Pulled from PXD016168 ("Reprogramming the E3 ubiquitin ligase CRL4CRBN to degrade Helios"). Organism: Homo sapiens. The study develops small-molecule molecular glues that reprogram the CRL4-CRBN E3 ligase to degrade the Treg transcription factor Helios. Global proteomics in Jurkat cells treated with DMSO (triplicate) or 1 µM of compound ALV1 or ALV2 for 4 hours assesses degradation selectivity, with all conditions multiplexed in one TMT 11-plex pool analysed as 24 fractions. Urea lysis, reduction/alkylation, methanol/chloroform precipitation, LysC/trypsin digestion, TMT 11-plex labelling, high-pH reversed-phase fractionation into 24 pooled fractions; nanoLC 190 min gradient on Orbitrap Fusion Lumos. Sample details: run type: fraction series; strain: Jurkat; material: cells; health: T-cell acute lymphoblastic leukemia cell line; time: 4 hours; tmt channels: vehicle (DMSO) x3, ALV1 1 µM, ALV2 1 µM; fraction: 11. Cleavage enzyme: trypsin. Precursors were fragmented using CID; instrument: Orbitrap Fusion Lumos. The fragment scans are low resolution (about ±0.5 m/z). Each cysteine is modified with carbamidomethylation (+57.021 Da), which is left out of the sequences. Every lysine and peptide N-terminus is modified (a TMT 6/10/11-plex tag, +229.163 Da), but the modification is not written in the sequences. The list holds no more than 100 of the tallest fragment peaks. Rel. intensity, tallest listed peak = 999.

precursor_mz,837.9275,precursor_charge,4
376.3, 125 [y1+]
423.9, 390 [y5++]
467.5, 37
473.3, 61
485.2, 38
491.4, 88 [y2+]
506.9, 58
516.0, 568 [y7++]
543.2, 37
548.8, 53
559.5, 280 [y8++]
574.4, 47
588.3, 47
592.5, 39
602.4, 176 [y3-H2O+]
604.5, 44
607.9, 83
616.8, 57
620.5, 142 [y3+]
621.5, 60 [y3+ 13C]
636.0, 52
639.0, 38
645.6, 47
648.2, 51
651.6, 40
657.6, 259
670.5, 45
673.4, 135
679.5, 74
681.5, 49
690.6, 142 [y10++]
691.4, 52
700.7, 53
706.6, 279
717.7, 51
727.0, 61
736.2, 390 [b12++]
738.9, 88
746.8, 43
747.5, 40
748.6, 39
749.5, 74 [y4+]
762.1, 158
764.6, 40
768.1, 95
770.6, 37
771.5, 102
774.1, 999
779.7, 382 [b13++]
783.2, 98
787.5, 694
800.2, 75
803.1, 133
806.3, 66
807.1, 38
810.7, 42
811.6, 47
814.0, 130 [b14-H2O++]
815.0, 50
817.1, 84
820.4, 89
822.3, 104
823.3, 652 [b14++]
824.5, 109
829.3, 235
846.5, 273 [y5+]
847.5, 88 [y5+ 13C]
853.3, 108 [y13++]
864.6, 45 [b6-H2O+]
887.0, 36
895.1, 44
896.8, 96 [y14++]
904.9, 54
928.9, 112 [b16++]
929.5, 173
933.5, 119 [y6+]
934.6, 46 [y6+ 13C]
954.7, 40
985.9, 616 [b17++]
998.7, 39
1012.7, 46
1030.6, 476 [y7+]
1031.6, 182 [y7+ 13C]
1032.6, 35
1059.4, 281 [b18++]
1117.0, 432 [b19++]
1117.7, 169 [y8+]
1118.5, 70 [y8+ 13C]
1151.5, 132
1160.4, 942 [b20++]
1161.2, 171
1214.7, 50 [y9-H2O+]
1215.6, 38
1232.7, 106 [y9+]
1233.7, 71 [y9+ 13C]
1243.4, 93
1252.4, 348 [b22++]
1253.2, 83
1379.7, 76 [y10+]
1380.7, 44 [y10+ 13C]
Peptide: RPPSQSLTSSSLSSPDIFDSPSPEEDK
Estimated confidence: confident
Mods: only the fixed ones; Error: +1.0 ppm; Share of listed intensity explained: 57%; Backbone bonds with an ion: 14 of 26; Protein: SH3 domain-containing kinase-binding protein 1 (SH3KBP1, Q96B97); Residues: 490-516; Taxon: Homo sapiens; Precursor neutral mass: 3347.681 Da; Residues the ladder does not order: R1-L12, P15-D16